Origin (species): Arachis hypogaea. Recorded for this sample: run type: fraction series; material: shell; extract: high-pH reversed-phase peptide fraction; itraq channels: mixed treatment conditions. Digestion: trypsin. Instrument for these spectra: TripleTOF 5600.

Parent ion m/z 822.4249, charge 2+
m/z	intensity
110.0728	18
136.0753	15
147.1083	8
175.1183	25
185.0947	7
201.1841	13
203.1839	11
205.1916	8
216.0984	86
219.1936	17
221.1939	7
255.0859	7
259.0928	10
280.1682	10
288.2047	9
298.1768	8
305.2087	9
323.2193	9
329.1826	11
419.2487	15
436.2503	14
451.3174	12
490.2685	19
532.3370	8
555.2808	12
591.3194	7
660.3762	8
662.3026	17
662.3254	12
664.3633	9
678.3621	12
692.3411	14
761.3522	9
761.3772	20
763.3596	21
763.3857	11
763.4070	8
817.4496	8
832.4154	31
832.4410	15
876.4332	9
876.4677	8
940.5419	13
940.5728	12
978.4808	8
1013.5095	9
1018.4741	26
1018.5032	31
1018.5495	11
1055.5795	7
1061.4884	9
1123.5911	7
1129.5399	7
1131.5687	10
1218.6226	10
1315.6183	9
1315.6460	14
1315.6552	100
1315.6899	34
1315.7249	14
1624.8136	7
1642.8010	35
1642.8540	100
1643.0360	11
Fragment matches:
* 1315.6552 = y12
* 216.0984 = b2
* 1018.5032 = y9
* 832.4154 = y8
* 175.1183 = y1
* 761.3772 = y7
* 490.2685 = y4
* 662.3026 = y6
* 329.1826 = b3
* 763.3857 = y14-NH3²⁺
* 1218.6226 = y11
* 1131.5687 = y10
* 298.1768 = int(IPS)
Best match: TNIPSIWAVGDVTDR
Estimated probability: 99%
Chemical formula: C72H114N20O24; Bond coverage: 10 of 14; Neutral mass: 1642.835 Da; Stretches of unproven order: T1-N2, G10-D11, V12-D14